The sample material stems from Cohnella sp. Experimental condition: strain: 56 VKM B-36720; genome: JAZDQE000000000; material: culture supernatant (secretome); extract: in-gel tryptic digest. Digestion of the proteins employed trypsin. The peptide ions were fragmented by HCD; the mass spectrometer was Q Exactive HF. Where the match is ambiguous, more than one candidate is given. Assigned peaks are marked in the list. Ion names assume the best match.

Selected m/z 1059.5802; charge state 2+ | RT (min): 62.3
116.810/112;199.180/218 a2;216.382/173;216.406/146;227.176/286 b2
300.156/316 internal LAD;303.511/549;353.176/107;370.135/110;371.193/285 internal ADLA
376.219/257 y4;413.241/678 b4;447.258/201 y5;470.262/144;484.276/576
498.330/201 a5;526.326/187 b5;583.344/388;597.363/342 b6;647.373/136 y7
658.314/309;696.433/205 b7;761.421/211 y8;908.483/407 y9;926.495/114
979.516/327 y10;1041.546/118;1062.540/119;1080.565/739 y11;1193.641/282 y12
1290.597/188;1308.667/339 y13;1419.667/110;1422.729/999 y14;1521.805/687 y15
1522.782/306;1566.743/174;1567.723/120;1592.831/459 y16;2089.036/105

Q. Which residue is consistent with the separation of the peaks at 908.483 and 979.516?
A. Measured gap 71.033 versus residue mass 71.037: a match to alanine (A).

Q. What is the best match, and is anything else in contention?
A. ILADLAVNDITAFNSLAGTAK
ID confidence: 99%

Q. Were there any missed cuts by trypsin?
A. There are none.

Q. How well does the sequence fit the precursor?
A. By calculation the m/z is 1059.5757, which means an error of +4.3 ppm.

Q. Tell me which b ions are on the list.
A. b2, b4, b5, b6 and b7.